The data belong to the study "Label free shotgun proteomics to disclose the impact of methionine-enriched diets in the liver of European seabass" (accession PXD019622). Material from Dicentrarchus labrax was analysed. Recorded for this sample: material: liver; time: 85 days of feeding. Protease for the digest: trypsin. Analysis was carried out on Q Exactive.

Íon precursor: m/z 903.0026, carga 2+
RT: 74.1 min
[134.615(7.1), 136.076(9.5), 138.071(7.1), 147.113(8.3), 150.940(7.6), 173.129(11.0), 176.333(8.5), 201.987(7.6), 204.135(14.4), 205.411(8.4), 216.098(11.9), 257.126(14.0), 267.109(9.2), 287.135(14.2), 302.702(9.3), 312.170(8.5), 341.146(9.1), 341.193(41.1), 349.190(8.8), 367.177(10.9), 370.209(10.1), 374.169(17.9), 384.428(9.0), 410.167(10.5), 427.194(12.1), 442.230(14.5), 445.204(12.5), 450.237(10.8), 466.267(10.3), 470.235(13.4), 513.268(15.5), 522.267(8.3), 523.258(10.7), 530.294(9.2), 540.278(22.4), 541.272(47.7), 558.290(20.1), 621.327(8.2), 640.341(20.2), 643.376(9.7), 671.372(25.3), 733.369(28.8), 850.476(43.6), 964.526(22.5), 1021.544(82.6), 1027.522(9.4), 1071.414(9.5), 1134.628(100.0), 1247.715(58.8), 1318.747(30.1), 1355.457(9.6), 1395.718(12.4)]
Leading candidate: LSTNAAILGNPLVAEHGK (very strong)
Modified residues: none
Formula: C79H133N23O25
Cleavages seen: 12 of 17
Observed mass: 1803.991 Da
Termini: one end was not made by the enzyme
Annotated peaks: 147.11 y1, 204.14 y2, 341.19 y3, 470.24 y4, 541.27 y5, 640.34 y6, 850.48 y8, 964.53 y9, 1021.54 y10, 1134.63 y11, 1247.72 y12, 1318.75 y13, 558.29 b6, 671.37 b7, 523.26 y5-H2O, 540.28 b6-H2O, 173.13 a2, 530.29 a6, 643.38 a7, 216.10 internal TN, 257.13 internal NAA, 267.11 internal EH, 287.14 internal TNA, 370.21 internal NAAI, 374.17 internal STNA